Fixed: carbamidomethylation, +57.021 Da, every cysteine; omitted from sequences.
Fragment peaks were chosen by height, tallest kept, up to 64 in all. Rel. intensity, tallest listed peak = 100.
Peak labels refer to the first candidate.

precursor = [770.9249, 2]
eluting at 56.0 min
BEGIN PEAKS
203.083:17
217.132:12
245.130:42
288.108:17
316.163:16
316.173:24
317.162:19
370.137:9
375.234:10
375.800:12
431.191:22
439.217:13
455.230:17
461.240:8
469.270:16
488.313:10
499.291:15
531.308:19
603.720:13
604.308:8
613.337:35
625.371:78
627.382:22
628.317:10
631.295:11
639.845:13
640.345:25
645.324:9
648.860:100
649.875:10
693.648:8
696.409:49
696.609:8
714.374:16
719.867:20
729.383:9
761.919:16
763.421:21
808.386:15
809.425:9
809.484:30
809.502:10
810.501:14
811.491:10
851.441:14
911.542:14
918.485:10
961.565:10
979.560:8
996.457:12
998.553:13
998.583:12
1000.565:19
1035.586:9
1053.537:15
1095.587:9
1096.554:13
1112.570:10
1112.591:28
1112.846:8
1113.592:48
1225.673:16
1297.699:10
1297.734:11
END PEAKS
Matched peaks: 375.234 y3 +SLR | 488.313 y4 +L | 625.371 y5 +H | 696.409 y6 +A | 809.502 y7 +I | 499.291 y9++ +ST | 1112.591 y10 +D | 1225.673 y11 +L | 613.337 y11++ | 648.860 y12++ +A | 714.374 y13++ +M | 245.130 b2 +LM | 316.173 b3 +A | 631.295 b6 +LDS | 1053.537 b10 | 979.560 y9-H2O | 1095.587 y10-NH3 | 639.845 y12-H2O++ | 640.345 y12-NH3++ | 217.132 a2 | 761.919 precursor-H2O++ | 203.083 MA internal | 316.163 MAL internal | 431.191 MALD internal
Sequence: LMALDSTIAHLSLR
Confidence in the match: 99%
Modifications: none; Molecular formula: C67H117N19O20S; Monoisotopic mass: 1539.8443 Da; Explained intensity: 51%; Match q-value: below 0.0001; Measured neutral mass: 1539.835 Da

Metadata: Protease for the digest: trypsin. Measurements were performed with timsTOF Pro as the instrument.